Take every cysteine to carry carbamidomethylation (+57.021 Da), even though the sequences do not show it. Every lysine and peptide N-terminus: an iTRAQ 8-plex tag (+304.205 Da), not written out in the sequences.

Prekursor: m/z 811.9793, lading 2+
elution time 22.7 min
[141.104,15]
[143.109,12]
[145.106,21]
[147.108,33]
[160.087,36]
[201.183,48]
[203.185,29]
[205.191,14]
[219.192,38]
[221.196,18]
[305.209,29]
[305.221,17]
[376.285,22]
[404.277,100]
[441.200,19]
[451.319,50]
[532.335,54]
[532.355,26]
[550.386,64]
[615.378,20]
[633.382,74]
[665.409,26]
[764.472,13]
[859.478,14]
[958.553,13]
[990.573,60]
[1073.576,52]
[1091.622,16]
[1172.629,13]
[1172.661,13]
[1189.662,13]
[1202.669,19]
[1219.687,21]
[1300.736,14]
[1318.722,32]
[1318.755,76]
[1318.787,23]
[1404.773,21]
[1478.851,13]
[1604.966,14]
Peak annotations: 305.209 is intact tag | 376.285 is a1 | 404.277 is b1 | 441.200 is PEVD internal | 451.319 is y1 | 532.335 is b2 | 550.386 is y2 | 615.378 is b3-H2O | 633.382 is b3 | 665.409 is y3 | 764.472 is y4 | 859.478 is b5 | 958.553 is b6 | 990.573 is y6 | 1073.576 is b7 | 1091.622 is y7 | 1172.661 is b8 | 1202.669 is y8-NH3 | 1219.687 is y8
Top hit: VQTPEVDVK (confident, 99%)
Intensity explained: 56%
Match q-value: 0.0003
Protein match: AHNAK nucleoprotein (Ahnak, E9Q616)
Position in protein: 3092-3100

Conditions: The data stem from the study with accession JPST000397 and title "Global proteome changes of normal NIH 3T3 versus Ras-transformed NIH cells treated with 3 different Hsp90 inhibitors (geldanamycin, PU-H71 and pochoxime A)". The specimen is from Mus musculus. Proteins were subjected to digestion with trypsin. The mass spectrometer used for acquisition was TripleTOF 5600.